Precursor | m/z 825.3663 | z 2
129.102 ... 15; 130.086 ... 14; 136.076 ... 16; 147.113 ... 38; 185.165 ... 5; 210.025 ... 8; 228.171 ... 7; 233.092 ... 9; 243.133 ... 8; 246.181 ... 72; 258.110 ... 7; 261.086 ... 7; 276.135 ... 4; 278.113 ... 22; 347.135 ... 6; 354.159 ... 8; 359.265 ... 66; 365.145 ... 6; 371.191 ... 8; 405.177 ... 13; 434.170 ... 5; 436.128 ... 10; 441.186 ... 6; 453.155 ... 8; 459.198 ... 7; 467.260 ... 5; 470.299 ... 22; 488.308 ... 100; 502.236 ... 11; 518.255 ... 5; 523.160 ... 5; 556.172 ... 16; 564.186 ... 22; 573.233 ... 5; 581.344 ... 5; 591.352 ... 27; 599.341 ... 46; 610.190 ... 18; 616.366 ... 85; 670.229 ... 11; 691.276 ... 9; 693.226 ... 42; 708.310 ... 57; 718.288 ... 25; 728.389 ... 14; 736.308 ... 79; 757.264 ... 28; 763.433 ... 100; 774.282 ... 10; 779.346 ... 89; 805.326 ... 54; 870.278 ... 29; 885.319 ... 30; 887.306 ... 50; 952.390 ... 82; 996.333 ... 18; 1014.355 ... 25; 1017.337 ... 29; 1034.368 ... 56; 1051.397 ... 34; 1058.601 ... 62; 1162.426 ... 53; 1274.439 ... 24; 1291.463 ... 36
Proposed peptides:
* YNSSFHC[+47.9847]FQEIVK	90%
Formula: C73H104N18O24S
Calculated monoisotopic mass: 1648.7192 Da
Precursor error: -0.7 ppm
From protein: ADP,ATP carrier protein (ABT, P27080)
Fragment matches:
y1-H2O 129.102
y1-NH3 130.086
Imm-Y 136.076
y1 147.113
y2-H2O 228.171
int. EI 243.133
y2 246.181
int. QE 258.110
b2-NH3 261.086
int. FQ 276.135
b2 278.113
b3-H2O 347.135
y3 359.265
b3 365.145
int. QEI 371.191
int. FQE 405.177
b4-H2O 434.170
int. FHC[+47.9847] 436.128
int. SSFH 459.198
y4-H2O 470.299
y4 488.308
int. SFHC[+47.9847] 523.160
int. C[+47.9847]FQE 556.172
int. HC[+47.9847]FQ 564.186
y5-NH3 599.341
y5 616.366
a6 708.310
b6-H2O 718.288
b6 736.308
y6 763.433
b7-NH3 870.278
b7 887.306
b8-NH3 1017.337
b8 1034.368
b9 1162.426
b10-NH3 1274.439
b10 1291.463

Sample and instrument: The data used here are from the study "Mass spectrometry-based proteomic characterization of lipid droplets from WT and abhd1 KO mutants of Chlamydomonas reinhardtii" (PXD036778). The sample under study is from Chlamydomonas reinhardtii. The sample: material: isolated lipid droplets; treatment: nitrogen starvation; genotype: abhd1-1 knockout. Enzyme used for proteolysis: trypsin. The spectra were recorded on Q Exactive HF.